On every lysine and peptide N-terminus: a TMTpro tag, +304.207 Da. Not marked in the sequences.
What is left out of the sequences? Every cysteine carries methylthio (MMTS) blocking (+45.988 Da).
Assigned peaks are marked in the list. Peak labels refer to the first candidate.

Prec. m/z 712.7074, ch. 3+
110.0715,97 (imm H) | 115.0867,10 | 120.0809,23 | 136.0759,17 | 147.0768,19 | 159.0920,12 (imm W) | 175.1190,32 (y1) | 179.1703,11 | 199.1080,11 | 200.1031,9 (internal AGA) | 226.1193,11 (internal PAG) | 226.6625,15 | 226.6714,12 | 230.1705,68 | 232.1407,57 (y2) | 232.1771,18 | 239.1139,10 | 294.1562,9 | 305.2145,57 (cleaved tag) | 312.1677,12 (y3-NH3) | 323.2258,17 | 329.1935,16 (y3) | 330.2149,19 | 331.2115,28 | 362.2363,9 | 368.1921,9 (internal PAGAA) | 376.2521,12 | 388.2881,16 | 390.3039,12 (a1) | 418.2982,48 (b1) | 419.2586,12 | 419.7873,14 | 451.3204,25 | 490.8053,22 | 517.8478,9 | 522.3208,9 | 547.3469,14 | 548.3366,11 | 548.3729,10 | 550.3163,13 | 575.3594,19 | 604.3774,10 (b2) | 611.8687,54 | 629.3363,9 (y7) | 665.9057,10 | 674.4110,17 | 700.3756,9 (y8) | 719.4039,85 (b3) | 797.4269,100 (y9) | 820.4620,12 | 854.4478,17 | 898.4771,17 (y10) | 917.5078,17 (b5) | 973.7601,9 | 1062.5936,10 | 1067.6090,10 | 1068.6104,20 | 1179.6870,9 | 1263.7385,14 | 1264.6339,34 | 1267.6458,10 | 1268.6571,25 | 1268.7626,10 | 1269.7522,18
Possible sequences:
#1 IWDPTPSHTPAGAATPGR | 0.99
Theoretical neutral mass: 2135.1084 Da
Bonds covered: 11 of 17
Measured neutral mass: 2135.100 Da

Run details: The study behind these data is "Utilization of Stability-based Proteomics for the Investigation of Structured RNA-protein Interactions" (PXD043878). Taxonomy: Homo sapiens. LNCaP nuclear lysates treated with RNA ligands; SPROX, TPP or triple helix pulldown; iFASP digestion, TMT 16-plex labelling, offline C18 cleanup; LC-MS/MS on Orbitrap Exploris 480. Conditions of this sample: strain: LNCaP; material: nuclear lysate. Cleaved with trypsin. Mass spectrometer: Orbitrap Exploris 480. Fragmentation method: HCD.